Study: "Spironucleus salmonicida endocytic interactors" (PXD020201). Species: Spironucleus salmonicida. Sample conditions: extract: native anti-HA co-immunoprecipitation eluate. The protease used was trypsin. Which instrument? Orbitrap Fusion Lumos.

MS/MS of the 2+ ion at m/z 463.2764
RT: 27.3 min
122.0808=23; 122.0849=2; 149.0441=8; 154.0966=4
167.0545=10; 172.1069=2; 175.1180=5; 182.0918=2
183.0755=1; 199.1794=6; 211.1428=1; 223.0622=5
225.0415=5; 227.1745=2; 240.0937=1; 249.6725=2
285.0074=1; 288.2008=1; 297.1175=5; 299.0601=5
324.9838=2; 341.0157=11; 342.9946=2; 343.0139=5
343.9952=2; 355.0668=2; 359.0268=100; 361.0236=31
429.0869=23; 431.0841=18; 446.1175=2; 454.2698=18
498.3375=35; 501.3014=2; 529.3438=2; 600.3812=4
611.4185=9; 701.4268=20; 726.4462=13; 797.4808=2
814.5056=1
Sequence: QADLPLLR, probability 99%
Mods: none
Calculated monoisotopic mass: 924.5393 Da
Intensity explained: 24%
Bonds covered: 6 of 7
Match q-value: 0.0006
Protein match: Uncharacterized protein (SS50377_11243, V6LY32)
Protein positions: 103-110
Taxon: Spironucleus salmonicida
Precursor neutral mass: 924.538 Da
Order taken from the database: P5-L6
Peak annotations:
y4+ 498.3375
p-H2O++ 454.2698
y6+ 726.4462
y5+ 611.4185
b3-H2O+ 297.1175
y1+ 175.1180
b2-H2O+ 182.0918
y4++ 249.6725
a2+ 172.1069
y7+ 797.4808
b2-NH3+ 183.0755
y2+ 288.2008